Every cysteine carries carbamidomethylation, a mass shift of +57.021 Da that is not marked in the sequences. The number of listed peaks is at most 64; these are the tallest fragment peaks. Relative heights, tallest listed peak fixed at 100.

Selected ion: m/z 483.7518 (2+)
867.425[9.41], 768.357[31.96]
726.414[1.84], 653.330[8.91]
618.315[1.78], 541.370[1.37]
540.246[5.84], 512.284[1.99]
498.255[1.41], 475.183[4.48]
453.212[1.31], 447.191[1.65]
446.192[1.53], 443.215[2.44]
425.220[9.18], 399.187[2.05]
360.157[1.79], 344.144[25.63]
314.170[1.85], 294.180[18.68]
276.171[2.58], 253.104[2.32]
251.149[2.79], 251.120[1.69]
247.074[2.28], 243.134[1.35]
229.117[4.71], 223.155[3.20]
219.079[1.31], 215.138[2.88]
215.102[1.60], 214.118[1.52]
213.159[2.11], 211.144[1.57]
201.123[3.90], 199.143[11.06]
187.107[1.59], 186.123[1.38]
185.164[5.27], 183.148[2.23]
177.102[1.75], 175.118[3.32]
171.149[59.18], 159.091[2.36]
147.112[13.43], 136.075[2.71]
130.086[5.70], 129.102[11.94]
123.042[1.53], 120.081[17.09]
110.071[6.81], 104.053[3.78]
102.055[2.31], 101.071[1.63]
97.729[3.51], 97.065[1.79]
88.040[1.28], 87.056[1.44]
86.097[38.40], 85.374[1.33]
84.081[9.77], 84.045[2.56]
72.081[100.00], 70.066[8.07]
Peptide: VVDLDMFK
Assignment confidence: 99%
Modifications: none
Molecular formula: C44H71N9O13S
Theoretical neutral mass: 965.4892 Da
Precursor mass error: -0.2 ppm
Matched intensity: 83%
Cleavages seen: 7 of 7
Taxon: Mus musculus
Neutral mass: 965.489 Da
Peak labels:
ion	m/z
imm(V)	72.081
imm(K-17)	84.081
imm(L/I)	86.097
imm(D)	88.040
imm(M)	104.053
imm(F)	120.081
y1-18	129.102
y1-17	130.086
y1	147.112
a2	171.149
int. VD-28	187.107
b2	199.143
int. DL-28	201.123
int. VD	215.102
int. DM-28	219.079
int. DL	229.117
int. DM	247.074
y2-18	276.171
y2	294.180
b3	314.170
int. DLD	344.144
int. LDM	360.157
y3	425.220
int. VDLD	443.215
int. DLDM	475.183
y4	540.246
y5	653.330
y6	768.357
y7	867.425

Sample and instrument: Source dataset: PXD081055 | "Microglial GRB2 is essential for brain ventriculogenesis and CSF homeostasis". Sample source (organism): Mus musculus. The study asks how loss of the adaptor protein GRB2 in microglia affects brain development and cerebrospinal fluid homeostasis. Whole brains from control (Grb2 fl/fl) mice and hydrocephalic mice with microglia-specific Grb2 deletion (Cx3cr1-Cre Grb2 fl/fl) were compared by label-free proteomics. The sample: material: whole brain; genotype: wild type (Grb2 fl/fl control). The enzyme used for digestion was trypsin. MS instrument: Q Exactive Plus | fragmentation: HCD.